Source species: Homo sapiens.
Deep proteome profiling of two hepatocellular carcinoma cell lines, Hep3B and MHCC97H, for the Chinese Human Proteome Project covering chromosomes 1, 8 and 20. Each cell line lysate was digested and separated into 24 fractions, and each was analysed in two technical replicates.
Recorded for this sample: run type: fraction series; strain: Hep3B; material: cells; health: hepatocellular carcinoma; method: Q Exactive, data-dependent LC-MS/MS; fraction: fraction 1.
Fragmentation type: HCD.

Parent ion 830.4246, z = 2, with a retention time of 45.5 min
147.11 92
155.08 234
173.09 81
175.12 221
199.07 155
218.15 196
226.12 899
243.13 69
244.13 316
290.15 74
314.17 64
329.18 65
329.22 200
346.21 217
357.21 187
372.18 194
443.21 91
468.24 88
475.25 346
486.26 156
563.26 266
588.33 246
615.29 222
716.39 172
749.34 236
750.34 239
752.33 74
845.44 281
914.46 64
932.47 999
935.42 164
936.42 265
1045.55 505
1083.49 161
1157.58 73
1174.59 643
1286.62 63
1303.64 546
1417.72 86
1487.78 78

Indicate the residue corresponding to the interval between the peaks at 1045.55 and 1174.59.
Peak-to-peak difference 129.04; matches glutamate (E), residue mass 129.04.

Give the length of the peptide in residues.
Residues: 15.

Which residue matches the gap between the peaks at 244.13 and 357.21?
Taking the difference yields 113.08, in agreement with leucine or isoleucine (L/I), residue mass 113.08.

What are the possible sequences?
ATALEELSEQLEQAK (prob. 99%)

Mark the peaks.
147.11: y1, 155.08: b2-H2O, 173.09: b2, 218.15: y2, 226.12: b3-H2O, 243.13: LE internal, 244.13: b3, 314.17: ALE internal, 329.18: y3-NH3, 329.22: a4, 346.21: y3, 357.21: b4, 372.18: LEE internal, 443.21: ALEE internal, 468.24: b5-H2O, 475.25: y4, 486.26: b5, 588.33: y5, 615.29: b6, 716.39: y6, 845.44: y7, 914.46: y8-H2O, 932.47: y8, 1045.55: y9, 1157.58: y10-NH3, 1174.59: y10, 1286.62: y11-NH3, 1303.64: y11

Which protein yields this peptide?
Myosin-10 (MYH10, P35580), residues 1202 to 1216.

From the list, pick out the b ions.
b2, b3, b4, b5 and b6.

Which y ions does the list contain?
y1, y2, y3, y4, y5, y6, y7, y8, y9, y10 and y11.

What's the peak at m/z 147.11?
m/z 147.11 represents y1, namely the last residue (K), charge 1+.